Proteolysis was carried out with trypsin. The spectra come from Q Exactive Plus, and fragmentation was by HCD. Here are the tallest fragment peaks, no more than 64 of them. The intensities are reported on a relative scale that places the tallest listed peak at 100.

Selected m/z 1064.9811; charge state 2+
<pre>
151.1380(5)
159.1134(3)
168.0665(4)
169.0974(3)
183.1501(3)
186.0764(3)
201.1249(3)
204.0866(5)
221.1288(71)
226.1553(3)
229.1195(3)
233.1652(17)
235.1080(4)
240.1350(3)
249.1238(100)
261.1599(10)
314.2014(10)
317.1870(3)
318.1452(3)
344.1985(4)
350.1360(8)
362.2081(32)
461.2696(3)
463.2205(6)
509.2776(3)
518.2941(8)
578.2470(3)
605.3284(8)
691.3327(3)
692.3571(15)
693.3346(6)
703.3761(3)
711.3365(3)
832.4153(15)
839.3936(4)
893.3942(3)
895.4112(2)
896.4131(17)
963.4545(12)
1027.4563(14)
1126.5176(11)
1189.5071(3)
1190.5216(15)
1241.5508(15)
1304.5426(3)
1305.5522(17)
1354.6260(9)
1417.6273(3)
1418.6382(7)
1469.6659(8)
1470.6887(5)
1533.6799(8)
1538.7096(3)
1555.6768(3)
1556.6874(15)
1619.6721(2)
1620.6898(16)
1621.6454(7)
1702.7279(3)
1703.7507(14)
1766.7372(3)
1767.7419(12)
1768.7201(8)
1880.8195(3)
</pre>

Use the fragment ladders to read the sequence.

Converting the precursor at m/z 1064.9811 (2+) to neutral mass gives 2127.948 Da.

y ladder as read from the C-terminus, with water plus a proton (19.018) as the base:
y1 151.1380: +132.1202 = K(+4.03)
y2 314.2014: +163.0634 = Y
y3 461.2696: +147.0682 = F
y4 518.2941: +57.0245 = G
y5 605.3284: +87.0343 = S
y6 692.3571: +87.0287 = S
y7 839.3936: +147.0365 = M(+15.99)
y8 896.4131: +57.0195 = G
y9 1027.4563: +131.0432 = M
y10 1190.5216: +163.0653 = Y
y11 1305.5522: +115.0306 = D
y12 1418.6382: +113.0860 = L/I
y14 1620.6898: +202.0516 = perhaps D + S (order unknown)
y15 1767.7419: +147.0521 = F
y16 1880.8195: +113.0776 = L/I
From: last y ion; to: whole peptide (MH+); difference: 248.14 = perhaps F + T (order unknown)

b series (read from the N-terminus; start 1.007, a proton):
b2 249.1238: +248.1165 = perhaps F + T (order unknown)
b3 362.2081: +113.0843 = L/I
b4 509.2776: +147.0695 = F
b6 711.3365: +202.0589 = perhaps A + M, or C + V, or D + S (order unknown)

Partial sequence: [248.1165 Da]LF[202.0589 Da]LDYMGM(+15.99)SSGFYK(+4.03). Read L as L or I.

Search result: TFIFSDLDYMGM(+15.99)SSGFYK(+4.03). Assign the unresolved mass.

Gap 248.1165 -> TF (248.116)
Gap 202.0589 -> SD (202.059)
Peptide mass: 2127.947 Da (calculated).

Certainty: 0.99
Marked peaks:
  249.1238 b2
  221.1288 a2
  362.2081 b3
  896.4131 y8
  1305.5522 y11
  233.1652 int. FI-28
  1620.6898 y14
  1190.5216 y10
  1556.6874 y14-64
  1241.5508 y11-64
  832.4153 y8-64
  692.3571 y6
  1027.4563 y9
  1703.7507 y15-64
  1767.7419 y15
  963.4545 y9-64
  1126.5176 y10-64
  261.1599 int. FI
  314.2014 y2
  1354.6260 y12-64
  518.2941 y4
  350.1360 int. FSD
  605.3284 y5
  1469.6659 y13-64
  1418.6382 y12
  693.3346 b6-18
  463.2205 int. IFSD
  151.1380 y1
  839.3936 y7
  235.1080 int. FS
  344.1985 b3-18
  509.2776 b4
  711.3365 b6
  461.2696 y3
  1880.8195 y16
  201.1249 int. DL-28
  229.1195 int. DL